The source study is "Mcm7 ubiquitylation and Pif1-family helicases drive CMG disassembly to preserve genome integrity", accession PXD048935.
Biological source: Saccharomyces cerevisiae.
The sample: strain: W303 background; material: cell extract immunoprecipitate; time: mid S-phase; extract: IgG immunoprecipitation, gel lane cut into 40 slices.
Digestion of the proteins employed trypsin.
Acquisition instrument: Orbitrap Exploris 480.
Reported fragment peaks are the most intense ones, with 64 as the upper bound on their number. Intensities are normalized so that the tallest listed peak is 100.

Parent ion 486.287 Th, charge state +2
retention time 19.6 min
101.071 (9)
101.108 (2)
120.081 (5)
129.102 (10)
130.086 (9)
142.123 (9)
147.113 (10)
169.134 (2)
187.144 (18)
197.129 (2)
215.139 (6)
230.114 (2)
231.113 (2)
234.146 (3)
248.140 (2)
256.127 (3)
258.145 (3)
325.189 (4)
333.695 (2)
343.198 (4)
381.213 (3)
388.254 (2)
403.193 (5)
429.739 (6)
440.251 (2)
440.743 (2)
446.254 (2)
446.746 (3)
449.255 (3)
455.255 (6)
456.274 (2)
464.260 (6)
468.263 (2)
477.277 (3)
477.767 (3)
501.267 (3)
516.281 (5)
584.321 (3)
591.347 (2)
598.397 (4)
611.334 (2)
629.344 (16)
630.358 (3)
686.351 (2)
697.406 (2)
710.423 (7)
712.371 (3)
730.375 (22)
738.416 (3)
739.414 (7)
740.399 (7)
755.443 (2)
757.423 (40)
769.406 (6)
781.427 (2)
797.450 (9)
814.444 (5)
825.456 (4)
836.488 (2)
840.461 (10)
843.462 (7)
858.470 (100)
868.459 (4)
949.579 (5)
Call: IYGHIIQK
Confidence: likely, 70%
Neutral mass: 970.559 Da
Assigned peaks: 858.470 y7, 147.113 y1, 129.102 y1-H2O, 101.071 immonium Q, 130.086 y1-NH3, 429.739 y7 2+, 825.456 b7, 477.277 parent-H2O 2+, 477.767 parent-NH3 2+, 584.321 b5, 258.145 y2-NH3, 697.406 b6, 388.254 y3, 101.108 immonium K